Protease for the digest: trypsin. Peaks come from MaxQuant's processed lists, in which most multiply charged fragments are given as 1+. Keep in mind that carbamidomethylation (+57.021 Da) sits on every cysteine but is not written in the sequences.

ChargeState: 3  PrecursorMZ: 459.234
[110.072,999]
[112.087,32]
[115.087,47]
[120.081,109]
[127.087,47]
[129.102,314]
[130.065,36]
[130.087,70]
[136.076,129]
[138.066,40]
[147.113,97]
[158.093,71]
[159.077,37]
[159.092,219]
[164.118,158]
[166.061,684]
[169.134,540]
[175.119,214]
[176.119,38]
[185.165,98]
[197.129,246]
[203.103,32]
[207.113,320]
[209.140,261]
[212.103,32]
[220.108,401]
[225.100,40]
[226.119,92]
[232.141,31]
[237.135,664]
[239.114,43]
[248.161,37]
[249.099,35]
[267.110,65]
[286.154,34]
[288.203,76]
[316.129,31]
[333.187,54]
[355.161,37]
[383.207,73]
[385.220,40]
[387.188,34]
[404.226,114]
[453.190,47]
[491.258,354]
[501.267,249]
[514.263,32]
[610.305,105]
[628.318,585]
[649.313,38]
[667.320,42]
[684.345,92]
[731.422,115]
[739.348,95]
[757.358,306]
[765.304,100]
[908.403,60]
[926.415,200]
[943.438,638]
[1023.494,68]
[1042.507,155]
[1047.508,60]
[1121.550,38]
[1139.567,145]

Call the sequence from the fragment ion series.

From precursor m/z 459.234 and charge 3+, the neutral mass comes to 1374.680 Da.

Beginning at water plus a proton (19.018), read the y ions from the C-terminus:
y1 175.119: +156.101 = R
y2 232.141: +57.022 = G
y3 333.187: +101.046 = T
y4 404.226: +71.039 = A
y5 491.258: +87.032 = S
y6 628.318: +137.060 = H
y7 757.358: +129.040 = E
y8 943.438: +186.080 = W
y9 1042.507: +99.069 = V
y10 1139.567: +97.060 = P
Beyond the last y ion, up to the whole peptide (MH+): 236.12 = a gap consistent with H + V

Partial sequence: <gap 236.12>PVWEHSATGR.

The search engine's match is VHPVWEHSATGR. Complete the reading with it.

VH weighs 236.127, for the gap of 236.12.
Whole peptide: calculated 1374.679 Da, measured 1374.680.

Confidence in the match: firm, 99%
Explained peaks: 110.072 imm H, 112.087 imm R-NH3, 158.093 y1-NH3, 159.077 SA internal, 159.092 imm W, 169.134 PV-CO internal, 175.119 y1, 197.129 PV internal, 209.140 a2, 225.100 HS internal, 232.141 y2, 237.135 b2, 239.114 EH-CO internal, 249.099 EH-H2O internal, 267.110 EH internal, 286.154 VW internal, 316.129 WE internal, 333.187 y3, 383.207 PVW internal, 404.226 y4, 453.190 WEH internal, 491.258 y5, 610.305 y6-H2O, 628.318 y6, 649.313 PVWEH internal, 739.348 y7-H2O, 757.358 y7, 926.415 y8-NH3, 943.438 y8, 1042.507 y9, 1121.550 y10-H2O, 1139.567 y10